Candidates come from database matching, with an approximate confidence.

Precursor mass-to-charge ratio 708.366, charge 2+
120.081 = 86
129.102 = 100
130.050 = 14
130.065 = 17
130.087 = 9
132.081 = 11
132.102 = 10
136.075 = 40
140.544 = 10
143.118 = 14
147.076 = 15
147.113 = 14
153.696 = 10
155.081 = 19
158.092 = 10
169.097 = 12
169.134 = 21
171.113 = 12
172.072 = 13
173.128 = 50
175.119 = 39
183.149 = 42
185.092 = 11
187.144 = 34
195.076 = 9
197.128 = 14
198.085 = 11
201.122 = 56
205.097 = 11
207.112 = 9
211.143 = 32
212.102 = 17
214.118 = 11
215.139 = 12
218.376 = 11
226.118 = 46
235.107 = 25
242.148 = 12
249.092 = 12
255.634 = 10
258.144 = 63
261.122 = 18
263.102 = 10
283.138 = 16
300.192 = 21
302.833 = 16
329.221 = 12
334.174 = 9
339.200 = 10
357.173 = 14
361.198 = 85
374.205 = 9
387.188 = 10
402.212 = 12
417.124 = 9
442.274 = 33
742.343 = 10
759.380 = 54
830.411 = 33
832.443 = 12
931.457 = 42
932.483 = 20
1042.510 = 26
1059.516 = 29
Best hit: SLGVQTAPVSDWR [almost certain, 99%]
Modified residues: none
Theoretical neutral mass: 1414.7205 Da
Matched intensity: 33%
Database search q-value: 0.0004
Observed mass: 1414.717 Da
Cleavage: one end was not made by the enzyme
Order taken from the database: S1-L2, P8-D11
Fragment annotation: 175.12 = y1, 361.20 = y2, 759.38 = y6, 830.41 = y7, 931.46 = y8, 1059.52 = y9, 201.12 = b2, 258.14 = b3, 158.09 = y1-NH3, 742.34 = y6-NH3, 339.20 = b4-H2O, 173.13 = a2

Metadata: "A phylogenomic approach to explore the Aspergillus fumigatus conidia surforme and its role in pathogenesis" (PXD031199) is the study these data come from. Sample conditions: material: conidial surface peptides (trypsin shaving); medium: potato dextrose agar. enzyme=trypsin. These spectra were measured on Q Exactive HF.